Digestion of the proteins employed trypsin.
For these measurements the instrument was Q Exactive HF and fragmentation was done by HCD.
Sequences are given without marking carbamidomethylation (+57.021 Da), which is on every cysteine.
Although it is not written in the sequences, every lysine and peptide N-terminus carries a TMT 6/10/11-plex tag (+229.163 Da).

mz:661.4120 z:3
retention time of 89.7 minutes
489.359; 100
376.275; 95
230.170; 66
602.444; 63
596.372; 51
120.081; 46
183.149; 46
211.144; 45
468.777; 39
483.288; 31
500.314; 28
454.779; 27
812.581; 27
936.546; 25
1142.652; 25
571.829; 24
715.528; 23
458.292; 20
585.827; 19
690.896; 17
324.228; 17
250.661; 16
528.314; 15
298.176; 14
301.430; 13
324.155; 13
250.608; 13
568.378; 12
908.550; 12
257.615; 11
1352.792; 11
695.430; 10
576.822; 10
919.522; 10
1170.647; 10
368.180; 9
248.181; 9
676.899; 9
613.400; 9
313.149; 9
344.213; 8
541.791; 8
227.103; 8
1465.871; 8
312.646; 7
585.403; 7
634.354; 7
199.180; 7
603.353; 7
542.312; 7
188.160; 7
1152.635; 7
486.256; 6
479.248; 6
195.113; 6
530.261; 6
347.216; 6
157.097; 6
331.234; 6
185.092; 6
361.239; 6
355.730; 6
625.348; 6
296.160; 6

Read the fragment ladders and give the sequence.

Since the precursor at m/z 661.4120 has charge 3+, its neutral mass is 1981.214 Da.

The y ladder begins at 19.018 (water plus a proton) and is read from the C-terminus:
y1 376.275: +357.257 = K(+229.16)
y2 489.359: +113.084 = L/I
y3 602.444: +113.085 = L/I
y4 715.528: +113.084 = L/I
y5 812.581: +97.053 = P
Between the last y ion and the whole peptide (MH+): 1169.64 = unidentified residues

b series, N-terminal residue first, counted from a proton (1.007):
b1 344.213: +343.206 = N with the terminal +229.16
b2 500.314: +156.101 = R
b3 613.400: +113.086 = L/I
b ion 936.546: +323.146 = a gap, perhaps H + W
b ion 1170.647: +234.101 = a gap, perhaps A + Y, or F + S, or H + P

Partial sequence: NRL<gap 323.146><gap 234.101>PLLLK. Each L may be isoleucine.

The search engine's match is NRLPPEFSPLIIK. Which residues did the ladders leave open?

323.146 = PPE (calculated 323.148)
234.101 = FS (calculated 234.100)
Total: 1981.213 Da calculated, 1981.214 Da from the precursor.

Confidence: almost certain, 99%
What each peak is:
ion	m/z
y1	376.28
y2	489.36
y3	602.44
y4	715.53
y5	812.58
b1	344.21
b2	500.31
b2++	250.66
b3	613.40
b4++	355.73
b6	936.55
b6++	468.78
b7++	542.31
b8	1170.65
b8++	585.83
b9++	634.35
b10++	690.90
y10-NH3	1352.79
y10-NH3++	676.90
b2-NH3	483.29
b3-NH3	596.37
b4-NH3++	347.22
b6-NH3	919.52
b8-H2O	1152.64
b8-H2O++	576.82
b9-H2O++	625.35
a3	585.40
a6	908.55
a8	1142.65
SP-CO internal	157.10
LP-CO internal	183.15
SP internal	185.09
PP internal	195.11
LP internal	211.14
PE internal	227.10
SPL internal	298.18
PPE internal	324.16
PLI internal	324.23
imm F	120.08
cleaved tag	230.17